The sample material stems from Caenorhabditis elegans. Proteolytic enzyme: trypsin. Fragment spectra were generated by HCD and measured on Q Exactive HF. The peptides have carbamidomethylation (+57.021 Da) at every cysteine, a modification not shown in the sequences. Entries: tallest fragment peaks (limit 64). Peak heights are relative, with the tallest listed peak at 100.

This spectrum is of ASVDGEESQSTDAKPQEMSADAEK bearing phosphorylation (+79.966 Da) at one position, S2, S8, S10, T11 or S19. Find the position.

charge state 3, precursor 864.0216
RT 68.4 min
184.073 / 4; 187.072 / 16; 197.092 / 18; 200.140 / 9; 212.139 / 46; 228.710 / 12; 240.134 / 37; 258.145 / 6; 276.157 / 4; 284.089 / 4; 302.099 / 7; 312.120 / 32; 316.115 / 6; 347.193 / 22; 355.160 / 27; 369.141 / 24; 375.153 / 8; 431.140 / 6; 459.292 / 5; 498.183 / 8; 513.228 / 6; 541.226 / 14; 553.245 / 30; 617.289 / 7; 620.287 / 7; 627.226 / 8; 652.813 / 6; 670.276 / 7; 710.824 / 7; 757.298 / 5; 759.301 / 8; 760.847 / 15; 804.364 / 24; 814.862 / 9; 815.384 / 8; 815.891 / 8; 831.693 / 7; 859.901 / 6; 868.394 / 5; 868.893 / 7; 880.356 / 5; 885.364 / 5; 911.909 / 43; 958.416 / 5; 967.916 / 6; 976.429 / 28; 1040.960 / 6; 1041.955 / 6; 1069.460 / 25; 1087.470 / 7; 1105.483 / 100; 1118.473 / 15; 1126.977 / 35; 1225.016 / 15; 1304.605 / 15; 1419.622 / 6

The site is S2, that is, AS(ph)VDGEESQSTDAKPQEMSADAEK. The site that agrees with y17^2+ at 911.909, y18^2+ at 976.429 and y21^2+ at 1126.977 is S2 and not S8. Modification at S2 explains y17^2+ at 911.909, y18^2+ at 976.429 and y21^2+ at 1126.977; modification at S10 does not. y17^2+ at 911.909, y18^2+ at 976.429 and y21^2+ at 1126.977 will fit S2 but will not fit T11.

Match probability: 0.99
Marked peaks: 187.07 = int GE, 200.14 = int AK, 240.13 = b3-98, 258.15 = y2-18, 276.16 = y2, 284.09 = int DGE-18, 302.10 = int DGE, 316.12 = int GEE, 347.19 = y3, 355.16 = b4-98, 375.15 = int STDA, 431.14 = int DGEE, 541.23 = b6-98, 553.25 = y10^2+, 617.29 = y11^2+, 620.29 = y6, 652.81 = y12^2+, 757.30 = b8-98, 760.85 = y14^2+, 804.36 = y15^2+, 868.39 = y16^2+, 868.89 = y16^2+ isotope, 885.36 = b9-98, 911.91 = y17^2+, 967.92 = y18-17^2+, 976.43 = y18^2+, 1040.96 = y19^2+, 1069.46 = y20^2+, 1087.47 = y10-18, 1105.48 = y10, 1118.47 = y21-17^2+, 1126.98 = y21^2+, 1304.61 = y12